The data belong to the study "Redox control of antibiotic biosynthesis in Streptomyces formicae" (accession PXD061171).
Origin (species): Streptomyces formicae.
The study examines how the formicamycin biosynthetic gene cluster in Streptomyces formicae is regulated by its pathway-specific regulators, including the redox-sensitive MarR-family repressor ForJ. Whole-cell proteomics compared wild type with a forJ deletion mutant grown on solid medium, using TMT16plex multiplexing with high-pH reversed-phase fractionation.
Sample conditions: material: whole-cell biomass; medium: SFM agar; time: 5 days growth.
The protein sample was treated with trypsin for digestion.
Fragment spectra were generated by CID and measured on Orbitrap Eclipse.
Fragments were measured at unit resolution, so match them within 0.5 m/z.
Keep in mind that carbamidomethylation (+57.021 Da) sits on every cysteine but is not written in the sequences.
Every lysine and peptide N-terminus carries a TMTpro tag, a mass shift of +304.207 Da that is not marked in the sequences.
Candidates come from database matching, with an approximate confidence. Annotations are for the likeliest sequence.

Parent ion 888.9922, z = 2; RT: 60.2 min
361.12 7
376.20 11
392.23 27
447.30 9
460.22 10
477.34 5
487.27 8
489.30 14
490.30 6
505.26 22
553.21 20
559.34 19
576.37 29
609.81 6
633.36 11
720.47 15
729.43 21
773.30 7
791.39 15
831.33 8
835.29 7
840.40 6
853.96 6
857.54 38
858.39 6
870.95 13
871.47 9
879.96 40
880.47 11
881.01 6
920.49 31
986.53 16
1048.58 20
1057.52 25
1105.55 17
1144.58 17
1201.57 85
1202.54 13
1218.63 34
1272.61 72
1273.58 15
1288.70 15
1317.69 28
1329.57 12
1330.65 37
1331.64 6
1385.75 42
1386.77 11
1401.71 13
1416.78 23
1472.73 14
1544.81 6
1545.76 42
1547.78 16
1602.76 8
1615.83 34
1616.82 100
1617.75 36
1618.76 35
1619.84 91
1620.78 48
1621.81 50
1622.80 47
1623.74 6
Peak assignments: 361.12 = y_3, 460.22 = y_4, 559.34 = y_5, 729.43 = y_7, 857.54 = y_8, 986.53 = y_9, 1057.52 = y_10, 1144.58 = y_11, 1201.57 = y_12, 1272.61 = y_13, 1385.75 = y_14, 392.23 = b_1, 505.26 = b_2, 576.37 = b_3, 633.36 = b_4, 720.47 = b_5, 791.39 = b_6, 920.49 = b_7, 1048.58 = b_8, 1105.55 = b_9, 1218.63 = b_10, 1317.69 = b_11, 1416.78 = b_12, 1545.76 = b_13, 1602.76 = b_14, 840.40 = y_8-NH3, 487.27 = b_2-H2O, 773.30 = b_6-H2O, 477.34 = a_2, 879.96 = p-H2O++, 858.39 = y_8 isotope, 1202.54 = y_12 isotope, 1273.58 = y_13 isotope, 1386.77 = y_14 isotope
Putative IDs:
- SIAGSAEQGIVVEGR (99%)
PTMs: only the fixed ones
Theoretical neutral mass: 1775.9702 Da
Precursor mass error: -0.2 ppm
Share of listed intensity explained: 53%
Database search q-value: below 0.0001
Source protein: Cytidylate kinase (cmk, A0A291Q5A8)
Location: 125-139
Species: Streptomyces formicae
Order not shown by the fragments: none